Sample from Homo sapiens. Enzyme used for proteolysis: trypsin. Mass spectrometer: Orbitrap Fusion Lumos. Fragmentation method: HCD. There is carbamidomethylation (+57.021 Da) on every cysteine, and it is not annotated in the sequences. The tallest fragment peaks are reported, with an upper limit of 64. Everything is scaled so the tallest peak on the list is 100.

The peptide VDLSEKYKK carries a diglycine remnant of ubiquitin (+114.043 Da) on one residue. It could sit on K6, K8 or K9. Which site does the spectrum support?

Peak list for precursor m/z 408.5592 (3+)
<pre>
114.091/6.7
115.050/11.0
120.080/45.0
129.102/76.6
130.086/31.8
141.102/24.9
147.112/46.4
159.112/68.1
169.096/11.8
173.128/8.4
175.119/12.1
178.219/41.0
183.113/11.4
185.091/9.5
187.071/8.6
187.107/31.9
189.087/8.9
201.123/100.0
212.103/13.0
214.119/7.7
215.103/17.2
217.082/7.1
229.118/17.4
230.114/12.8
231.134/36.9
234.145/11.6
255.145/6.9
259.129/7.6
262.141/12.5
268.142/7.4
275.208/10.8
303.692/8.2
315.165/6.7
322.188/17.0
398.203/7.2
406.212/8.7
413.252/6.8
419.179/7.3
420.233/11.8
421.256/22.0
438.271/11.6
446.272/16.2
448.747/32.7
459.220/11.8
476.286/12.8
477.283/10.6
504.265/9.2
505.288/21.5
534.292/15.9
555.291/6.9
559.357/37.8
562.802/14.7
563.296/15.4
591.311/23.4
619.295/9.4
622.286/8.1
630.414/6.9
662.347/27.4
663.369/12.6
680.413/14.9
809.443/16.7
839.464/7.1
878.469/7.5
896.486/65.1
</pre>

The site of modification is K6; the peptide is VDLSEK(gg)YKK. Evidence: y2 at 275.208 and y3 at 438.271. Fits K6. Does not fit K8. The assignment to K6 agrees with y1 at 147.112, y2 at 275.208 and y3 at 438.271, while the assignment to K9 does not.

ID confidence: high, 99%
Fragment ions: 129.102 y1-H2O; 130.086 y1-NH3; 147.112 y1; 187.107 a2; 215.103 b2; 275.208 y2; 438.271 y3; 448.747 y6++; 459.220 int(SEK(gg)); 505.288 y7++; 562.802 y8++; 622.286 int(SEK(gg)Y); 680.413 y4; 809.443 y5; 878.469 y6-H2O; 896.486 y6